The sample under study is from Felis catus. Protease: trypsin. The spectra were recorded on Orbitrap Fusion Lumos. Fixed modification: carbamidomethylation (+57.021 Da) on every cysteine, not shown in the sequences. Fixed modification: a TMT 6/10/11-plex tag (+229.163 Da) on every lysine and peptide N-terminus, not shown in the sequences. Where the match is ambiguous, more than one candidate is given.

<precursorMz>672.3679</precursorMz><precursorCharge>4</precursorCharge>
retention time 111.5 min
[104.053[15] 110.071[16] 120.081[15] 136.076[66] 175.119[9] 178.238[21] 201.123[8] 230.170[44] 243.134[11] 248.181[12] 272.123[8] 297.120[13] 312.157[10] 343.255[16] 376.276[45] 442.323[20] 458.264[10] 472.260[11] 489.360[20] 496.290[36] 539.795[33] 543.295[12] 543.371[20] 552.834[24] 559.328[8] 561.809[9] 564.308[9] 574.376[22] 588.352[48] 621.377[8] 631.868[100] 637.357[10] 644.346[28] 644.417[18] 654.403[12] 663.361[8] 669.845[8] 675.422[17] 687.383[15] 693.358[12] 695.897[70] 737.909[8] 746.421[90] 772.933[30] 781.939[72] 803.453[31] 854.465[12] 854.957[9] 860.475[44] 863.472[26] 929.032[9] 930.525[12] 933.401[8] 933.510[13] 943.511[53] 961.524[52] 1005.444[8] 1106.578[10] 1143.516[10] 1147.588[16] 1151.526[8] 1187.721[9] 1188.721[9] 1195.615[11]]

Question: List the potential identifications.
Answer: {"LVTEMGTYATQSALSSSRPTK": 0.99}

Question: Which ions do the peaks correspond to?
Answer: {"631.868": "y10²⁺", "746.421": "y12²⁺", "781.939": "y13²⁺", "695.897": "y11²⁺", "136.076": "imm Y", "943.511": "b7-H2O", "961.524": "b7", "588.352": "y9²⁺", "376.276": "y1", "860.475": "b6", "230.170": "whole tag", "496.290": "y7²⁺", "803.453": "b5", "772.933": "y13-H2O²⁺", "863.472": "y14²⁺", "552.834": "y8²⁺", "574.376": "y3", "442.323": "b2", "543.371": "b3", "1147.588": "b20-NH3²⁺", "343.255": "b1", "104.053": "imm M", "687.383": "y11-NH3²⁺", "854.465": "y14-H2O²⁺", "654.403": "b4-H2O", "1195.615": "b9", "1106.578": "b8-H2O", "854.957": "y14-NH3²⁺", "737.909": "y12-NH3²⁺", "201.123": "int. VT"}

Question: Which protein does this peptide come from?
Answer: Coatomer subunit beta (COPB1, A0ABI7YNT6), residues 514 to 534.

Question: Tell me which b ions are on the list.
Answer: b1, b2, b3, b5, b6, b7 and b9.

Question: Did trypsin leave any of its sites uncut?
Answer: No missed sites.

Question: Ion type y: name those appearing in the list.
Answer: y1, y3, y7, y8, y9, y10, y11, y12, y13 and y14.